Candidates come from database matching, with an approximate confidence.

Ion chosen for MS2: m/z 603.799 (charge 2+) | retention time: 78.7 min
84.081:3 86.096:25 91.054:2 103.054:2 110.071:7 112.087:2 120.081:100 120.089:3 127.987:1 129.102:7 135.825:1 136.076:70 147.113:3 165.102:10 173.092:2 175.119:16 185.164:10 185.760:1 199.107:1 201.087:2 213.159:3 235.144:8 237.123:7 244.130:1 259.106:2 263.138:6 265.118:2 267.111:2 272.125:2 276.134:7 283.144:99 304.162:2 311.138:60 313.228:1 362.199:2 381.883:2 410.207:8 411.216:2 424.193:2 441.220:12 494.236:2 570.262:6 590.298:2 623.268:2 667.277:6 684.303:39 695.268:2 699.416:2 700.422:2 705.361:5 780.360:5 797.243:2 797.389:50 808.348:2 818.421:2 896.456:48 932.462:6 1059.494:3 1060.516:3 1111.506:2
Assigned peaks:
- 175.119: y1
- 304.162: y2
- 441.220: y3
- 570.262: y4
- 684.303: y5
- 797.389: y6
- 896.456: y7
- 311.138: b2
- 410.207: b3
- 424.193: y3-NH3
- 667.277: y5-NH3
- 780.360: y6-NH3
- 283.144: a2
- 185.164: int(VI-CO)
- 213.159: int(VI)
- 235.144: int(YV-CO)
- 263.138: int(YV)
- 494.236: int(INEH)
- 86.096: immonium L/I
- 110.071: immonium H
- 112.087: immonium R-NH3
- 120.081: immonium F
- 136.076: immonium Y
Rank 1: FYVINEHER (prob. 99%)
Molecular formula: C55H79N15O16 | Explained intensity: 85% | Bond coverage: 7 of 8 | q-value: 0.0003 | Taxon: Helicobacter pylori

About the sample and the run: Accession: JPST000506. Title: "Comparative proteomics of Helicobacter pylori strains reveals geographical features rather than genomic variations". Experimental condition: organism: Helicobacter pylori. The digest was prepared with trypsin.